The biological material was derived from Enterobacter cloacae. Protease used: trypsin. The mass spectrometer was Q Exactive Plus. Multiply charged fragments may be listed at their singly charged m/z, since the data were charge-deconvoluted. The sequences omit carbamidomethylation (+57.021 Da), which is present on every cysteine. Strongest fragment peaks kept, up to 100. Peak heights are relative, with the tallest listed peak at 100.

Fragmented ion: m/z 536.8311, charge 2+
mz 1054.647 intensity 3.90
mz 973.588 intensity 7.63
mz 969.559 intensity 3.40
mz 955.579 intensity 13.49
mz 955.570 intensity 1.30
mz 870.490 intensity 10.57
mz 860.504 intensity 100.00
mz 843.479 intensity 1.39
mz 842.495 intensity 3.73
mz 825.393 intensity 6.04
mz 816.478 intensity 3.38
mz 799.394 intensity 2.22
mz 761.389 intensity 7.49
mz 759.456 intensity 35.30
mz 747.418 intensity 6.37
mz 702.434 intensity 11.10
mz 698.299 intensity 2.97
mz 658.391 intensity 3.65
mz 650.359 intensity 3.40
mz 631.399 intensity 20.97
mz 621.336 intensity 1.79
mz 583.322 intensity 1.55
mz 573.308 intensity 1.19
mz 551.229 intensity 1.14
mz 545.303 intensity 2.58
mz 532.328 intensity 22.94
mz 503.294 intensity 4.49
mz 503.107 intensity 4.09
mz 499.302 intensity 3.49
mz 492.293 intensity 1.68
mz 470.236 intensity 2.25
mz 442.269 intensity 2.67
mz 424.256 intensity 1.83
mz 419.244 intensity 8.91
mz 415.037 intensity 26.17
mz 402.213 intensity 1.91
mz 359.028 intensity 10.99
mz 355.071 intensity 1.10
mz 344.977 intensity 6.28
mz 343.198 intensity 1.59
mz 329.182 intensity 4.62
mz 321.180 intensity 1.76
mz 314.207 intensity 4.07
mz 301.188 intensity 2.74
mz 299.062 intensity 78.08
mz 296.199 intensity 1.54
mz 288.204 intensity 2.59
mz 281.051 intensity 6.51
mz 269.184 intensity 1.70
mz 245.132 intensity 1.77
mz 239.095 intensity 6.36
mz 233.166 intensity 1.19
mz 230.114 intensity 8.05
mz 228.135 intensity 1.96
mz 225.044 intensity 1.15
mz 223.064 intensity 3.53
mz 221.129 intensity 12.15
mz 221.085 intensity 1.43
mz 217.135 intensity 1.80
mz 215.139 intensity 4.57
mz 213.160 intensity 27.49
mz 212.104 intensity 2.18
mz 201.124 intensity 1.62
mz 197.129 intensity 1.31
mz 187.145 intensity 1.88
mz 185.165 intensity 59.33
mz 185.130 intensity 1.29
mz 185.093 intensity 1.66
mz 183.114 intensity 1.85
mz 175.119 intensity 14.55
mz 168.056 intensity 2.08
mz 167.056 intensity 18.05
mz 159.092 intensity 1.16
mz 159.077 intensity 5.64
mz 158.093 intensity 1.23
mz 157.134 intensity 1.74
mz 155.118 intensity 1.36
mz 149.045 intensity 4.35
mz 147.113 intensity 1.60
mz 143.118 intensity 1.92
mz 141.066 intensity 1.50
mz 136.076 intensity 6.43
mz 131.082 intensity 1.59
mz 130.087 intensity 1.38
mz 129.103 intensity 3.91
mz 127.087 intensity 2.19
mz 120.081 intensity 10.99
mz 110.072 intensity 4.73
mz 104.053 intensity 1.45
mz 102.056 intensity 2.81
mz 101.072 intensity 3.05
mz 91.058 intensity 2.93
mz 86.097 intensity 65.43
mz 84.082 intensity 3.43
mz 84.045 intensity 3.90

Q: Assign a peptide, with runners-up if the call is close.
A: VLTGAVIMLR (99%)

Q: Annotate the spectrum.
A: 86.097 = imm. L/I, 104.053 = imm. M, 131.082 = TG-CO internal, 141.066 = TG-H2O internal, 158.093 = y1-NH3, 159.077 = TG internal, 175.119 = y1, 185.165 = a2, 187.145 = LT-CO internal, 197.129 = LT-H2O internal, 212.104 = TGA-H2O internal, 213.160 = b2, 215.139 = LT internal, 217.135 = IM-CO internal, 228.135 = GAV internal, 230.114 = TGA internal, 245.132 = IM internal, 288.204 = y2, 296.199 = b3-H2O, 314.207 = b3, 329.182 = TGAV internal, 343.198 = LTGA internal, 419.244 = y3, 424.256 = b5-H2O, 442.269 = b5, 532.328 = y4, 631.399 = y5, 702.434 = y6, 759.456 = y7, 842.495 = y8-H2O, 843.479 = y8-NH3, 860.504 = y8, 955.579 = y9-H2O, 973.588 = y9

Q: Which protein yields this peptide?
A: HTH-type transcriptional regulatory protein TyrR (TUM16652_36400, A0ABD0BUE0), residues 174 to 183 (other genes whose proteins hold it: 6).

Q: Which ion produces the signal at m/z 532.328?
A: The m/z 532.328 peak is y4, meaning the last 4 residues (IMLR), charge 1+.